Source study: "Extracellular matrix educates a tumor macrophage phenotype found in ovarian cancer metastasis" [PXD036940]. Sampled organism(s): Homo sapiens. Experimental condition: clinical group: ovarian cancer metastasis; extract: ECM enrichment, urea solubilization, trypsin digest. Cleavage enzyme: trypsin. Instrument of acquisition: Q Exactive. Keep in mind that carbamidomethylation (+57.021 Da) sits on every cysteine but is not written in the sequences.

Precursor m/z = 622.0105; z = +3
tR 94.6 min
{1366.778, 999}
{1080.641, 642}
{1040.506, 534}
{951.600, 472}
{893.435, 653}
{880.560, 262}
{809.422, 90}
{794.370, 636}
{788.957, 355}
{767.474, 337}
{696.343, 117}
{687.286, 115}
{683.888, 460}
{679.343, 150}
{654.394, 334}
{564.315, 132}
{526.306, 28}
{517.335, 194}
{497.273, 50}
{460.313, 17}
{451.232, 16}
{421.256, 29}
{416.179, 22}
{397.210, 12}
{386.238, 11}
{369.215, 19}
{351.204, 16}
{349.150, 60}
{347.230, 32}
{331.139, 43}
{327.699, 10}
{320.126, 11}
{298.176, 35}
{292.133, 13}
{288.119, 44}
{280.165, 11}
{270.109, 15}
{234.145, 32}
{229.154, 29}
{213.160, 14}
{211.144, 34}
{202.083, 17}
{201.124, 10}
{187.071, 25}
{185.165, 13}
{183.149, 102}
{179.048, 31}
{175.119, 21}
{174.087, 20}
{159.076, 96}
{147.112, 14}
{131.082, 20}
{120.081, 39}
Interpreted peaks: 147.112 is y1; 234.145 is y2; 347.230 is y3; 460.313 is y4; 517.335 is y5; 654.394 is y6; 327.699 is y6++; 767.474 is y7; 880.560 is y8; 951.600 is y9; 1080.641 is y10; 1366.778 is y13; 683.888 is y13++; 788.957 is y15++; 526.306 is y15+++; 159.076 is b2; 288.119 is b3; 270.109 is b3-H2O; 131.082 is a2; 183.149 is internal-PI-CO; 187.071 is internal-GE; 201.124 is internal-IS; 211.144 is internal-PI; 280.165 is internal-PIS-H2O; 298.176 is internal-PIS; 369.215 is internal-PISA; 397.210 is internal-GEPI; 416.179 is internal-SAQE; 421.256 is internal-LLHG; 497.273 is internal-PISAQ
Candidate: TGEPISAQEALLHGLLSK (99%)
Elemental formula: C82H138N22O27
Explained intensity: 63%
Bonds covered: 13 of 17
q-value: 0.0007
Protein's organism: Homo sapiens
Precursor neutral mass: 1863.010 Da
Order taken from the database: T1-G2, P4-I5, S6-Q8